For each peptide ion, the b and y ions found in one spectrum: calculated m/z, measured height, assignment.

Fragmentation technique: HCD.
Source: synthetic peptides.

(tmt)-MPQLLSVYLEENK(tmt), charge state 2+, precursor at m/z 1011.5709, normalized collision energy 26
361.211	100	b1+
376.276	12	y1+
458.263	2	b2+
490.319	18	y2+
586.322	7	b3+
619.361	14	y3+
699.406	15	b4+
748.404	12	y4+
812.490	21	b5+
831.469	24	y12++
861.488	11	y5+
899.522	9	b6+
998.591	12	b7+
1024.551	23	y6+
1123.620	6	y7+
1161.654	4	b8+
1210.652	13	y8+
1274.738	2	b9+
1323.736	5	y9+
1403.781	2	b10+
1436.820	2	y10+
1661.931	12	y12+

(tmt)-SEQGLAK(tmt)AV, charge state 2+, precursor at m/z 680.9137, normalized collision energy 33
317.202	24	b1+
446.245	43	b2+
546.381	21	y3+
574.303	28	b3+
586.856	100	b7++
617.418	26	y4+
622.374	93	b8++
730.502	9	y5+
744.409	21	b5+
787.524	28	y6+
815.446	18	b6+
915.582	19	y7+
1044.625	13	y8+

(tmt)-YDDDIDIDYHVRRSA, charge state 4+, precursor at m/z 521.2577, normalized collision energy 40
333.188	4	y3+
363.212	3	y6++
393.234	8	b1+
444.744	58	y7++
502.257	19	y8++
508.260	19	b2+
558.799	32	y9++
616.313	59	y10++
623.287	31	b3+
672.855	4	y11++
725.417	1	y6+
738.314	100	b4+
966.425	5	b6+

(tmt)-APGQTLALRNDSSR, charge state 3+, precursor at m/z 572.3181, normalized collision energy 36
175.119	36	y1+
262.151	4	y2+
301.207	52	b1+
349.183	78	y3+
367.681	2	y6++
424.223	2	y7++
455.282	13	b3+
459.741	2	y8++
464.210	6	y4+
516.283	5	y9++
566.807	2	y10++
569.351	8	b9++
578.253	18	y5+
583.340	27	b4+
626.372	4	b10++
630.836	2	y11++
659.347	5	y12++
683.886	86	b11++
684.388	100	b5+
707.873	96	y13++
727.402	10	b12++
770.918	26	b13++
797.472	10	b6+
847.438	1	y7+
868.509	11	b7+
918.475	1	y8+
981.593	2	b8+

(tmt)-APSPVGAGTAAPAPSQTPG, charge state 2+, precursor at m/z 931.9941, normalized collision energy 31
173.092	80	y2+
274.140	25	y3+
301.207	19	b1+
398.260	1	b2+
402.198	2	y4+
485.292	17	b3+
586.283	40	y6+
657.320	2	y7+
681.413	23	b5+
738.435	8	b6+
754.373	20	y8+
809.472	20	b7+
825.410	8	y9+
866.493	10	b8+
967.541	20	b9+
1038.578	51	b10+
1109.615	100	b11+
1206.668	5	b12+
1277.705	56	b13+
1461.790	2	b15+
1589.849	2	b16+
1690.896	2	b17+

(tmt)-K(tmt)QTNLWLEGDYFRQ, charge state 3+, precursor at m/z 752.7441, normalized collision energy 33
147.076	7	y1+
294.218	6	b1++
303.178	3	y2+
358.247	9	b2++
408.771	14	b3++
450.246	4	y3+
465.792	76	b4++
522.334	100	b5++
587.428	4	b1+
613.309	50	y4+
615.374	72	b6++
671.916	37	b7++
715.487	2	b2+
728.336	4	y5+
736.437	38	b8++
764.948	5	b9++
785.358	32	y6+
816.534	1	b3+
822.461	46	b10++
903.993	6	b11++
914.400	29	y7+
930.577	5	b4+
977.527	3	b12++
1027.484	30	y8+
1055.578	1	b13++
1213.564	15	y9+
1229.741	2	b6+
1326.648	3	y10+
1440.691	2	y11+
1541.738	1	y12+

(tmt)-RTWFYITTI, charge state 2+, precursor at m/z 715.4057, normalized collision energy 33
132.102	11	y1+
233.150	55	y2+
334.197	14	y3+
386.271	4	b1+
410.737	13	b4++
492.269	89	b5++
548.811	89	b6++
599.335	100	b7++
649.858	60	b8++
820.467	13	b4+
983.530	41	b5+
1096.614	36	b6+
1197.662	18	b7+
1298.709	4	b8+

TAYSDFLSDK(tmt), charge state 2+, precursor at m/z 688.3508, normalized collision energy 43
173.092	36	b2+
336.155	6	b3+
376.276	100	y1+
423.187	1	b4+
491.303	26	y2+
578.335	89	y3+
691.419	33	y4+
838.487	13	y5+
953.514	6	y6+
1040.546	7	y7+

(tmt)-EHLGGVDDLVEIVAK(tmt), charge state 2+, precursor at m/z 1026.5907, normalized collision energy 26
359.213	47	b1+
376.276	84	y1+
447.313	97	y2+
496.272	56	b2+
546.381	52	y3+
609.356	100	b3+
659.465	48	y4+
666.377	29	b4+
697.362	26	b11++
753.904	18	b12++
788.508	36	y5+
803.438	17	b13++
822.467	28	b6+
847.488	48	y14++
937.494	60	b7+
1000.660	85	y7+
1052.521	62	b8+
1115.687	49	y8+
1165.605	18	b9+
1393.716	18	b11+
1443.826	27	y12+
1506.800	15	b12+

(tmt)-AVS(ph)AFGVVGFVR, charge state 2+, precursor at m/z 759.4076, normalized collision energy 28
175.119	89	y1+
274.187	8	y2+
301.207	90	b1+
400.276	100	b2+
421.256	7	y3+
478.277	40	y4+
567.274	7	b3+
577.346	31	y5+
676.414	16	y6+
733.436	58	y7+
785.380	29	b5+
842.401	8	b6+
880.504	38	y8+
941.469	22	b7+
951.541	89	y9+
1040.538	20	b8+
1097.559	9	b9+
1118.539	14	y10+
1343.696	15	b11+

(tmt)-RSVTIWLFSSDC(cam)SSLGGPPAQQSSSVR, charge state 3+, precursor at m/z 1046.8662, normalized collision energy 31
175.119	22	y1+
486.795	11	b6++
528.775	78	y10++
535.283	11	y5+
543.337	22	b7++
616.871	22	b8++
660.387	11	b9++
663.342	22	y6+
761.417	44	b11++
786.503	11	b5+
791.401	11	y7+
841.432	22	b12++
884.948	22	b13++
928.464	44	b14++
959.490	33	y9+
972.583	11	b6+
985.006	33	b15++
1013.517	44	b16++
1056.543	56	y10+
1085.667	11	b7+
1113.565	33	y11+
1170.586	100	y12+
1283.670	22	y13+
1370.702	11	y14+